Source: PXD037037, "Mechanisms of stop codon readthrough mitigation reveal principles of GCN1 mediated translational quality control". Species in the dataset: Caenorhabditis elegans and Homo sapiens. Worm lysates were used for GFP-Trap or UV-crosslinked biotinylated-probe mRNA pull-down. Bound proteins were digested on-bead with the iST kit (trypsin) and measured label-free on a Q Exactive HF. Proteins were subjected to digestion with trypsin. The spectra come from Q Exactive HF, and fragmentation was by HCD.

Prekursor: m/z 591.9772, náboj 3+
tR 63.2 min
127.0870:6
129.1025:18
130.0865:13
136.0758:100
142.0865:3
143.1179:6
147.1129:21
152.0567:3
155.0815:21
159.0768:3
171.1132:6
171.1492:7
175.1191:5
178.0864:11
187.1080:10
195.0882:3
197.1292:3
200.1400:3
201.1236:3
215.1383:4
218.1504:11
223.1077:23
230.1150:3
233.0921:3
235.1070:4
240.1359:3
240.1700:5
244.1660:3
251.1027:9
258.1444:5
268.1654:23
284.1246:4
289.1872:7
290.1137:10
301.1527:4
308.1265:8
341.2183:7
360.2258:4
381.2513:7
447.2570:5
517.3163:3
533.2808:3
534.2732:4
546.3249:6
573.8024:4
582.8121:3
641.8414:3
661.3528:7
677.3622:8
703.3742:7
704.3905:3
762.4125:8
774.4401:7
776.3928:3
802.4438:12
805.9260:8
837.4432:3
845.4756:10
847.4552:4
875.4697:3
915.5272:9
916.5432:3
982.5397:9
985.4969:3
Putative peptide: YSGLANK[Carboxymethyl]HAIDVSAAAK
Estimated confidence: 75%
Lower-ranked matches: other - 25%
Neutral mass: 1772.910 Da
Fragment matches:
y1	147.1129
y2	218.1504
y3	289.1872
y4	360.2258
y5	447.2570
y6	546.3249
y7	661.3528
y8	774.4401
y9	845.4756
y10	982.5397
y12^2	641.8414
y13^2	677.3622
y15^2	762.4125
y16^2	805.9260
b2	251.1027
b3	308.1265
y1-18	129.1025
y1-17	130.0865
y2-18	200.1400
y2-17	201.1236
b2-18	233.0921
b3-18	290.1137
a2	223.1077
internal-GL-28	143.1179
internal-SA	159.0768
internal-GL	171.1132
internal-VS	187.1080
internal-SAA	230.1150
internal-SGL-18	240.1359
internal-SGL	258.1444
internal-NK[Carboxymethyl]	301.1527
Imm-Y	136.0758